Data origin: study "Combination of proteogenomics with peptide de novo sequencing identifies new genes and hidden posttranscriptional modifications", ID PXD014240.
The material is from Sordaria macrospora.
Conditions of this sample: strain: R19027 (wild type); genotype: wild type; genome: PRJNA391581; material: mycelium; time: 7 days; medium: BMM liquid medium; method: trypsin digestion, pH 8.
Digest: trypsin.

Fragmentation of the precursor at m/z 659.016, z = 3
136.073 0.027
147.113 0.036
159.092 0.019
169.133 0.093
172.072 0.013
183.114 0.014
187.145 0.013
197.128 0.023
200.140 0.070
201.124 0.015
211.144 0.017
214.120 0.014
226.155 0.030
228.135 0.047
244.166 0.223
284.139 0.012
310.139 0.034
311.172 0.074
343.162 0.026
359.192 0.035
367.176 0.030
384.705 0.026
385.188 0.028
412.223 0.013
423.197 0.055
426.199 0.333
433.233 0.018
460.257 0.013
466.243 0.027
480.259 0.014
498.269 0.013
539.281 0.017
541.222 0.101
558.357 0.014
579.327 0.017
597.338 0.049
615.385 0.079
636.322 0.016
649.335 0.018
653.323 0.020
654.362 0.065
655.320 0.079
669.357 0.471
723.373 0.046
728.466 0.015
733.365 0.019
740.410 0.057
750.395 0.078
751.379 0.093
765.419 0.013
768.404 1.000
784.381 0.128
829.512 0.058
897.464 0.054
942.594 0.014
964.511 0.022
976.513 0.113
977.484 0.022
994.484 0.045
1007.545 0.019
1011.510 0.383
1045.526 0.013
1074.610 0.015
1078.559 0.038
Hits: {"IPWTVGNPVNIDPNVDPK": 0.99}
Chemical formula: C90H139N23O27 | Matched intensity: 82% | Backbone bonds with an ion: 12 of 17 | Protein: Multicopper oxidase (SMACR_03042, A0A8S8ZTW7) | Residues: 480-497
Fragment assignments:
147.11 y1
244.17 y2
359.19 y3
669.36 y6
784.38 y7
897.46 y8
1011.51 y9
211.14 b2
498.27 b4
597.34 b5
654.36 b6
768.40 b7
1078.56 b10
226.16 y2-H2O
994.48 y9-NH3
480.26 b4-H2O
579.33 b5-H2O
750.40 b7-H2O
751.38 b7-NH3
740.41 a7
169.13 int. PV-CO
172.07 int. GN
183.11 int. TV-H2O
197.13 int. PV
200.14 int. NI-CO
201.12 int. TV
214.12 int. VN
228.14 int. NI
284.14 int. PW
311.17 int. NPV
343.16 int. NID
367.18 int. PWT-H2O
385.19 int. PWT
426.20 int. DPNV
539.28 int. PVNID
655.32 int. PWTVGN
159.09 imm(W)